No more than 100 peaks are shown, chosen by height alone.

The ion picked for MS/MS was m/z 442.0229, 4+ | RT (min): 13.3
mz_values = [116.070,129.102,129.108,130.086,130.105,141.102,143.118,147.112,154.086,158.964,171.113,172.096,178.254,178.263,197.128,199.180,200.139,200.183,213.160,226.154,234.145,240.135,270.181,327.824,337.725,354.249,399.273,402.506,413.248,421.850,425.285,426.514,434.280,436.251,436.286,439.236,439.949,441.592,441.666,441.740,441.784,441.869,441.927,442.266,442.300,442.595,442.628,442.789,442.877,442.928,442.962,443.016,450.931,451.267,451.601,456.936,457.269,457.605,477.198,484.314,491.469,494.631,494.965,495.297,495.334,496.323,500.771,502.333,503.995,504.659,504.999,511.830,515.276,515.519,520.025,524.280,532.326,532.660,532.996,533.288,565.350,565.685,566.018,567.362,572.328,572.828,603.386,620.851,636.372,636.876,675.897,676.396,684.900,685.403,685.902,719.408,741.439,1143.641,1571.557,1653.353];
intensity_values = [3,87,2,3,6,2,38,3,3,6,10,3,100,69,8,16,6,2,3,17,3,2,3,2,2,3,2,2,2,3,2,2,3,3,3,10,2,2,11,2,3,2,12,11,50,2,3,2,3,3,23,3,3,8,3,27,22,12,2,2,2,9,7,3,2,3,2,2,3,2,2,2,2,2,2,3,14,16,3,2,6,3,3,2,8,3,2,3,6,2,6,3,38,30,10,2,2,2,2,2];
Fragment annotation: y1-H2O+ 129.102 | y1-NH3+ 130.086 | y1-H2O+ M+1 130.105 | a2+ 143.118 | y1+ 147.112 | b2+ 171.113 | y2+ 234.145 | internal-PKK 354.249 | y12+++ 456.936 | y12+++ M+1 457.269 | y12+++ M+2 457.605 | y13+++ 494.631 | y13+++ M+1 494.965 | y13+++ M+2 495.297 | y14+++ 532.326 | y14+++ M+1 532.660 | y14+++ M+2 532.996 | y15+++ 565.350 | y15+++ M+1 565.685 | y15+++ M+2 566.018 | y10++ 572.328 | y10++ M+1 572.828 | y11++ 636.372 | y11++ M+1 636.876 | y12-H2O++ 675.897 | y12-H2O++ M+1 676.396 | y12++ 684.900 | y12++ M+1 685.403 | y12++ M+2 685.902 | y13++ 741.439 | y10+ 1143.641
Call: AVLLPKKTESHKAKSK 99%
Molecular formula: C79H141N23O22
Cleavages seen: 8 of 15
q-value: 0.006
Taxon: Homo sapiens
Measured neutral mass: 1764.062 Da

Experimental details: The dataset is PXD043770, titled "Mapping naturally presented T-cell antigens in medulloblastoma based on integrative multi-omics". Species: Homo sapiens. The sample: material: brain tumor tissue; clinical group: medulloblastoma; extract: HLA class II immunoprecipitation (Tü39 and L243). Sample preparation did not include digestion with a protease. The instrument in this experiment was Orbitrap Fusion Lumos; ions were fragmented by HCD.